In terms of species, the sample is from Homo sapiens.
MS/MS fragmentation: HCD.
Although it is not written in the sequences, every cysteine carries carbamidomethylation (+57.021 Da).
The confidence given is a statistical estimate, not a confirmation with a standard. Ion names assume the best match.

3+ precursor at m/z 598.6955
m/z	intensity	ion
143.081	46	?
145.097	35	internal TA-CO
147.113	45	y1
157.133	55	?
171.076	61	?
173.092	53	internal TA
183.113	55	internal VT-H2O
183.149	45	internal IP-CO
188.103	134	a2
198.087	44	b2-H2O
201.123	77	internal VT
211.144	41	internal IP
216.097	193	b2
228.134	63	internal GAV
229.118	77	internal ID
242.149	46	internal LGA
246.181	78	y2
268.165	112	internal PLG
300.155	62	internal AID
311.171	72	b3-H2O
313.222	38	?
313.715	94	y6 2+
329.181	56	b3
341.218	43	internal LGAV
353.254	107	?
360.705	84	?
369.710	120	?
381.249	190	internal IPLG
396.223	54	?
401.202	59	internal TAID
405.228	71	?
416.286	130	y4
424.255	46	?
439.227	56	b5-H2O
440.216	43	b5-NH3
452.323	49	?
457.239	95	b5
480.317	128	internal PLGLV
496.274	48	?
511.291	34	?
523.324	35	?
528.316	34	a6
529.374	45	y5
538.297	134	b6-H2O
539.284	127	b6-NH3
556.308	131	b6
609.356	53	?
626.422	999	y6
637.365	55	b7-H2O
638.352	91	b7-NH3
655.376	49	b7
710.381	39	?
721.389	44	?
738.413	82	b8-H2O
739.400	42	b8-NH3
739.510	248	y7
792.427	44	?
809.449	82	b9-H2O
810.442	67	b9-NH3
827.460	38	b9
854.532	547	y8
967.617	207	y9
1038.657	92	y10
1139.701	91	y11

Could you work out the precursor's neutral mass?
In daltons, 1793.065, from (m/z − 1.00728) × 3.

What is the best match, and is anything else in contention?
NTLGAVVTAIDIPLGLVK
Confidence: confident, 99%

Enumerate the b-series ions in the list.
b2, b3, b5, b6, b7 and b9.

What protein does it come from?
Zinc finger FYVE domain-containing protein 1 (ZFYVE1, Q9HBF4), residues 687 to 704.